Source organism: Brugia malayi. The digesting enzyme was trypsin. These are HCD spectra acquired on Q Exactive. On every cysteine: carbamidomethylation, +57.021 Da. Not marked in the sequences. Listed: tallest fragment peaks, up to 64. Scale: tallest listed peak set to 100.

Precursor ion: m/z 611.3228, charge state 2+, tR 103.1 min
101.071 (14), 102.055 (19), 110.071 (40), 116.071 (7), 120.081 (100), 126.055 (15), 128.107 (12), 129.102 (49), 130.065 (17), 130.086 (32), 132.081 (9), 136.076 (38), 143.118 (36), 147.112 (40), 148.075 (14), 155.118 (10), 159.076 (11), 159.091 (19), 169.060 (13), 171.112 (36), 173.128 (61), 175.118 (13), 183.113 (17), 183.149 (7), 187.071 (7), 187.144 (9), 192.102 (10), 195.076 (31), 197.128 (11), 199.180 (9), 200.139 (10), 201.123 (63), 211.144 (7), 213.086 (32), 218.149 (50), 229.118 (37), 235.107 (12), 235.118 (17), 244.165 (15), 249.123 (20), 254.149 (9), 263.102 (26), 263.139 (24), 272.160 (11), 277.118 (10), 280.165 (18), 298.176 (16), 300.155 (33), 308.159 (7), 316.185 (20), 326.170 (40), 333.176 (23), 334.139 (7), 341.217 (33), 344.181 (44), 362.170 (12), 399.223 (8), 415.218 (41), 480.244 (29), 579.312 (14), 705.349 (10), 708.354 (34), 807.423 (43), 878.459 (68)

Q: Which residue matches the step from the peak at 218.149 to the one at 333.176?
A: Gap 115.027: aspartate (D), residue mass 115.027.

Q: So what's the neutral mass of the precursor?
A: 1220.631 Da, where the mass equals 2 times (m/z − 1.00728).

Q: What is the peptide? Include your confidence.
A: [Acetyl]-TSIAVEVFDAK (very high, 99%)

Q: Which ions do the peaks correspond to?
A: imm E at 102.055 | a1 at 116.071 | imm F at 120.081 | y1-H2O at 129.102 | y1-NH3 at 130.086 | internal AV-CO at 143.118 | y1 at 147.112 | internal DA-CO at 159.076 | internal AV at 171.112 | internal DA at 187.071 | y2-H2O at 200.139 | y2-NH3 at 201.123 | b2-H2O at 213.086 | y2 at 218.149 | internal VE at 229.118 | internal FD-CO at 235.107 | internal SIA-H2O at 254.149 | internal FD at 263.102 | internal SIA at 272.160 | internal AVE at 300.155 | a3 at 316.185 | b3-H2O at 326.170 | y3 at 333.176 | internal FDA at 334.139 | b3 at 344.181 | internal VFD at 362.170 | internal AVEV at 399.223 | b4 at 415.218 | y4 at 480.244 | y5 at 579.312 | y6 at 708.354 | y7 at 807.423 | y8 at 878.459